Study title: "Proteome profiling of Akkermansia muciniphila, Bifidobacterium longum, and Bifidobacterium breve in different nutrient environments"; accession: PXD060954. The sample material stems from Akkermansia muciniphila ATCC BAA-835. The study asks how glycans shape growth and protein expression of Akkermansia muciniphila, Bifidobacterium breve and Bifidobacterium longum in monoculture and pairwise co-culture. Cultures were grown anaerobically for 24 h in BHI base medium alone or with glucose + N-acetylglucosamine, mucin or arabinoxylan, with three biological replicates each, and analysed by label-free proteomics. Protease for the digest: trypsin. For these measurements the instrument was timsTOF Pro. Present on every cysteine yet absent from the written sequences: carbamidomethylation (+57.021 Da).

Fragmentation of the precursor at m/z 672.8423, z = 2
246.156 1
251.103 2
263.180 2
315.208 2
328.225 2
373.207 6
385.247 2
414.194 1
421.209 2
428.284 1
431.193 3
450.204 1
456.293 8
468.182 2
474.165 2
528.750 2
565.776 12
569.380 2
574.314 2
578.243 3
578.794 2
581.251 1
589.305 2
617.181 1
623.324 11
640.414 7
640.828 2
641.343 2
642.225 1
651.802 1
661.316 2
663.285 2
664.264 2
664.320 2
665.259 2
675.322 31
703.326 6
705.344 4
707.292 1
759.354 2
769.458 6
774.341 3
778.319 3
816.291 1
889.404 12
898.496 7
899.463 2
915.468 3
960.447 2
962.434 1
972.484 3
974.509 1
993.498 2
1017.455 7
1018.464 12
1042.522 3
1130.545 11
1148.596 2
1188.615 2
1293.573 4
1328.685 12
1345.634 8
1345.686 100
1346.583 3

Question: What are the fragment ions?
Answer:
373.207	y3 +PEK
703.326	y6 +DTN
889.404	y7 +W
960.447	y8 +A
1017.455	y9 +G
1130.545	y10 +L
565.776	y10++
328.225	b3 +TIL
385.247	b4 +G
972.484	b9
664.320	p-NH3++

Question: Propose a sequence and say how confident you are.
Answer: TILGAWDTNPEK - near certain, 99%

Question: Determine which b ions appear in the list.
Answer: b3, b4 and b9.

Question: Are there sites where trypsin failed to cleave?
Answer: No.